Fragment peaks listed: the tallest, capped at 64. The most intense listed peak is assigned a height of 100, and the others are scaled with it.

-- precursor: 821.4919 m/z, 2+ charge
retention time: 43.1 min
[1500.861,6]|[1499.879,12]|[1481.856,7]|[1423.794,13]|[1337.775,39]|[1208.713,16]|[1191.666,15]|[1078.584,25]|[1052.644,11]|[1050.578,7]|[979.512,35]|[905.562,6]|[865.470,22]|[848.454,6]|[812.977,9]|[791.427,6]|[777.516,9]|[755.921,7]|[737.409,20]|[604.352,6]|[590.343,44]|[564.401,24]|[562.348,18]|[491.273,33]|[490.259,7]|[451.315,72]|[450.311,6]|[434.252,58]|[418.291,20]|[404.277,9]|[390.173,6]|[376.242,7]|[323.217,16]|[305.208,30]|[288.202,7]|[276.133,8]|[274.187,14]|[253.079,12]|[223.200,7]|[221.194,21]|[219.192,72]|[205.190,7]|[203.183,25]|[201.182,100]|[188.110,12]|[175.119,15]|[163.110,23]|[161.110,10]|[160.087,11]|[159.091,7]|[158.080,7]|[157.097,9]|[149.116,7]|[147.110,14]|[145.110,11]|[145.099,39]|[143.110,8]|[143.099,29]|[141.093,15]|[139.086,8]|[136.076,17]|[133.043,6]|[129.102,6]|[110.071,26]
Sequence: [iTRAQ8plex]-EGVFQNVLK[iTRAQ8plex]
Probability correct: 0.99
Lower-ranked matches: none close
Mods: an iTRAQ 8-plex tag on the N-terminus and an iTRAQ 8-plex tag on K9; Theoretical neutral mass: 1640.9711 Da; Intensity explained: 36%; Cleavages seen: 8 of 8; Precursor neutral mass: 1640.969 Da; Residues whose order the peaks leave open: none
Annotated peaks:
451.32	y1
434.25	b1
590.34	b3
979.51	b6
491.27	b2
1078.58	b7
564.40	y2
865.47	b5
737.41	b4
562.35	a3
1208.71	y8
1191.67	b8
1052.64	y6
777.52	y4
812.98	p-NH3++
1050.58	a7
905.56	y5
848.45	b5-NH3

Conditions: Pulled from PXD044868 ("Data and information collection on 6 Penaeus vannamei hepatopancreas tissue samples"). Sample from Penaeus vannamei. Recorded for this sample: material: hepatopancreas; treatment: white spot syndrome virus infection; time: 12 h post infection. Peptides were generated by digestion with trypsin. Data acquired on Q Exactive HF.